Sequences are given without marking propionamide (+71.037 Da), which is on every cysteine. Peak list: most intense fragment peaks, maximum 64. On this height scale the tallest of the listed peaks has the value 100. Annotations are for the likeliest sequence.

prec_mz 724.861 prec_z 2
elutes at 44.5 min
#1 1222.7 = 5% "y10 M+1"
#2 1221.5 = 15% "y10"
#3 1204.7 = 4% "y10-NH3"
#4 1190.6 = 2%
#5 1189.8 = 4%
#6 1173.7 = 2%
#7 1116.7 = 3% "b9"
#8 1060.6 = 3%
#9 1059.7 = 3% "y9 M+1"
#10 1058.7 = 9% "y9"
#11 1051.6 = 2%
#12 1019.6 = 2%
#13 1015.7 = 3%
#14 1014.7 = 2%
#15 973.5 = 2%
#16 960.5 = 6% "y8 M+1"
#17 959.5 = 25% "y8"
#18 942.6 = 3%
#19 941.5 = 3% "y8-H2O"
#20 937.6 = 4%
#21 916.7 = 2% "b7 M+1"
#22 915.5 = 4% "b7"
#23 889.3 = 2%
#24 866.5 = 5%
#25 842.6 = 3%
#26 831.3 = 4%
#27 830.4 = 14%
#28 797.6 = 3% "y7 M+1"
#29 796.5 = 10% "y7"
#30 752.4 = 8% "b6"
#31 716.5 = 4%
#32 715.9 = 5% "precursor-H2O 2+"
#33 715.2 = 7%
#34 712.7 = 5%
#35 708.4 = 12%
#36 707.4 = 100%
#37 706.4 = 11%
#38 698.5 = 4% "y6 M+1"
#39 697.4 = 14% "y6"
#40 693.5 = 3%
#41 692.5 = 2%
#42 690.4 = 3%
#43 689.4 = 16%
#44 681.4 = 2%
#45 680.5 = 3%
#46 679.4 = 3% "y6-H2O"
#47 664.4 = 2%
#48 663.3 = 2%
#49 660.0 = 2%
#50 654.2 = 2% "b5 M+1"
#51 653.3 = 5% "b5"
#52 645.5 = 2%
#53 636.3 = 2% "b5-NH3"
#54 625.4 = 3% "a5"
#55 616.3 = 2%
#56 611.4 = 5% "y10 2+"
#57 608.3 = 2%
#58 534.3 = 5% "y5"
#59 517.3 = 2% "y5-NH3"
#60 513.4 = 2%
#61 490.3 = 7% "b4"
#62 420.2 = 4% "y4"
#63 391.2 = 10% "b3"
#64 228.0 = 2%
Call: NIYVYVYNSGTR (99%)
Bonds covered: 8 of 11; Precursor neutral mass: 1447.707 Da

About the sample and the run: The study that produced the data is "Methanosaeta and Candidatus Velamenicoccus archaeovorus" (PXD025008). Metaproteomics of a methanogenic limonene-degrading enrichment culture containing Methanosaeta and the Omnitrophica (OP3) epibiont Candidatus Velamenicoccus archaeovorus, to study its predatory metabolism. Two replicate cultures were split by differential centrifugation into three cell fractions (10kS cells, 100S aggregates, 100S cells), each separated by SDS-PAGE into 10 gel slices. Sample details: run type: fraction series; organism: Methanosaeta and Candidatus Velamenicoccus archaeovorus (enrichment culture); material: cells; medium: methanogenic medium with limonene as carbon source; fraction: gel slice 01. The protein sample was treated with trypsin for digestion. Which instrument and fragmentation? LTQ Orbitrap Velos and CID. MS2 resolution: low (0.5 m/z tolerance).